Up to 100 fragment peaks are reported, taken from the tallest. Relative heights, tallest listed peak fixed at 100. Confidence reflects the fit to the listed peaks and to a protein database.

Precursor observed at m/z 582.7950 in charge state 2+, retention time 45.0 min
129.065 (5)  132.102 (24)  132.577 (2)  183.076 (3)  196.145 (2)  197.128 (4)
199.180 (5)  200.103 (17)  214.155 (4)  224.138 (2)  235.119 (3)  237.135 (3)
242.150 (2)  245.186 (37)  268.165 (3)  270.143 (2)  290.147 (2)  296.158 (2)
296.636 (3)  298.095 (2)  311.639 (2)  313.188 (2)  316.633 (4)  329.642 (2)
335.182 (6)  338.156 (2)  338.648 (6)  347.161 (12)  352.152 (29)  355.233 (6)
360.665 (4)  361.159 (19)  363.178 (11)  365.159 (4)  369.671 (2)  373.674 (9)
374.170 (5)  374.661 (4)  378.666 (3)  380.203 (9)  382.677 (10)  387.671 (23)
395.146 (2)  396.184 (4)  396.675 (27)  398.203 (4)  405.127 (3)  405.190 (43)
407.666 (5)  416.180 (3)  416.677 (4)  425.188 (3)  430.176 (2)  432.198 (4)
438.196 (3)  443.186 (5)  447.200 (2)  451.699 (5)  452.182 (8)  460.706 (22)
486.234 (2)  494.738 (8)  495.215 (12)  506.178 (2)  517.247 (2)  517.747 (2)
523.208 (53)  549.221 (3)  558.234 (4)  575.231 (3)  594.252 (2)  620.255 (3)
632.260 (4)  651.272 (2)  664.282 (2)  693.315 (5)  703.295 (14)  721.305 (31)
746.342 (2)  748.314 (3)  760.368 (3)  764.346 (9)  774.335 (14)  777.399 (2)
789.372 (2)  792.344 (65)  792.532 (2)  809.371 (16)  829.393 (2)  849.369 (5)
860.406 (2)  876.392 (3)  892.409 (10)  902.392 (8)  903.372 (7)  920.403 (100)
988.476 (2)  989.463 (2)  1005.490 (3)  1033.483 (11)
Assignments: 132.102 = y1, 245.186 = y2, 129.065 = b2, 363.178 = b4, 523.208 = b5, 620.255 = b6, 721.305 = b7, 361.159 = b7^2, 792.344 = b8, 396.675 = b8^2, 920.403 = b9, 460.706 = b9^2, 1033.483 = b10, 517.247 = b10^2, 355.233 = y3-18, 703.295 = b7-18, 352.152 = b7-18^2, 774.335 = b8-18, 387.671 = b8-18^2, 902.392 = b9-18, 903.372 = b9-17, 451.699 = b9-18^2, 335.182 = a4, 495.215 = a5, 693.315 = a7, 764.346 = a8, 892.409 = a9, 1005.490 = a10, 200.103 = internal AQ, 214.155 = internal QL-28, 235.119 = internal PH, 242.150 = internal QL, 270.143 = internal PTA, 298.095 = internal HC(+57.02), 313.188 = internal AQL, 395.146 = internal PHC(+57.02), 398.203 = internal PTAQ, 430.176 = internal C(+57.02)PTA, 664.282 = internal PHC(+57.02)PTA, 517.747 = b10^2+i
Best hit: AGPHC(+57.02)PTAQLI - secure
Modifications: carbamidomethylation on C5
Bond coverage: 8 of 10
Specificity: one end was not made by the enzyme

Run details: The sample derives from Homo sapiens. Sample conditions: material: L-PRF conditioned medium; extract: conditioned medium, 3 kDa ultrafiltration. The sample was digested using trypsin. Instrument: LTQ Orbitrap Elite; fragmentation: HCD.